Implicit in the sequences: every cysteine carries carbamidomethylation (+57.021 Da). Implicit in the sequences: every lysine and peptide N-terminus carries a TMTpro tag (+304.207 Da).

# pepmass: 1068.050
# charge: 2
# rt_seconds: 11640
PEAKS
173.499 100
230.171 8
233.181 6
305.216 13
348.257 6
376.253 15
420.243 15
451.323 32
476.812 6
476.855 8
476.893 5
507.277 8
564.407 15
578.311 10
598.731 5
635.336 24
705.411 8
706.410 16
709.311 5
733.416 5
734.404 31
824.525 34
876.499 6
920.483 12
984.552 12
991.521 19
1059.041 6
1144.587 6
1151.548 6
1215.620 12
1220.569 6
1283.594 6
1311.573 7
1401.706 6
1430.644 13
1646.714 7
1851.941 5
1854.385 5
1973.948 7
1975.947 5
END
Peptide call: DSAGVWACCPYLK 99%
Chemical formula: C83[13C]14H149N19[15N]4O26S2
Calculated mass: 2134.0837 Da
Bond coverage: 11 of 12
From protein: Progranulin (Grn, P28798)
Position in protein: 532-544
Neutral mass: 2134.085 Da
Fragment annotation: 305.22 intact tag | 420.24 b1 | 451.32 y1 | 507.28 b2 | 564.41 y2 | 578.31 b3 | 635.34 b4 | 706.41 a5 | 734.40 b5 | 824.53 y4 | 920.48 b6 | 984.55 y5 | 991.52 b7 | 1059.04 p-H2O++ | 1144.59 y6 | 1151.55 b8 | 1215.62 y7 | 1283.59 a9 | 1311.57 b9 | 1401.71 y8

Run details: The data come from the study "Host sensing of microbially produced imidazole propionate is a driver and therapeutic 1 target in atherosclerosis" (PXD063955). The analysed material came from Mus musculus. Protease: trypsin. Fragmentation: HCD; instrument: Orbitrap Fusion.